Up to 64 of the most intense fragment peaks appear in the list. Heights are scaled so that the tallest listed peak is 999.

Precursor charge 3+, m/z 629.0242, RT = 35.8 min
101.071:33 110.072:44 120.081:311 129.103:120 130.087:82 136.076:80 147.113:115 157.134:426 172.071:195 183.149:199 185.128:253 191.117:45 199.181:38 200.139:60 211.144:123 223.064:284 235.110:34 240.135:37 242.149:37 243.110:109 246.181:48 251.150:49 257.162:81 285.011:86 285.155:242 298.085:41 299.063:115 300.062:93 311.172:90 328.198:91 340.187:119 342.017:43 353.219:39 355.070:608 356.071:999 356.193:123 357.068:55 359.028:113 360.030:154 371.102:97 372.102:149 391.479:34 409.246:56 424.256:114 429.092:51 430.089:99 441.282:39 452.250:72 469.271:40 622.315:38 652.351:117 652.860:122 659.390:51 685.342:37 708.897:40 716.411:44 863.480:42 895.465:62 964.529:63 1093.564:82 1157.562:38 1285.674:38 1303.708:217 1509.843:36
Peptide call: LAGNILPLETFGHLYVK - 0.99
Modified residues: none
Elemental formula: C90H141N21O23
Calculated mass: 1884.0509 Da
Precursor mass error: -0.1 ppm
Share of listed intensity explained: 40%
What each peak is:
mz,ion
147.113,y1
246.181,y2
409.246,y3
659.390,y5
716.411,y6
863.480,y7
964.529,y8
1093.564,y9
1303.708,y11
652.351,y11++
708.897,y12++
185.128,b2
242.149,b3
356.193,b4
469.271,b5
129.103,y1-H2O
130.087,y1-NH3
452.250,b5-NH3
157.134,a2
328.198,a4
441.282,a5
243.110,internal AGN
285.155,internal GNI
340.187,internal PLE
110.072,H immonium
120.081,F immonium
136.076,Y immonium

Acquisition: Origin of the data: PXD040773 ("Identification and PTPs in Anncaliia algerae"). The sample derives from Anncaliia algerae. Recorded for this sample: material: purified polar tubes from germinated spores; extract: sequential extract: 2.5% SDS, then 2.5% SDS with 100 mM DTT. The peptides result from digestion with trypsin. The mass spectrometer used was Q Exactive HF, with HCD as the fragmentation method.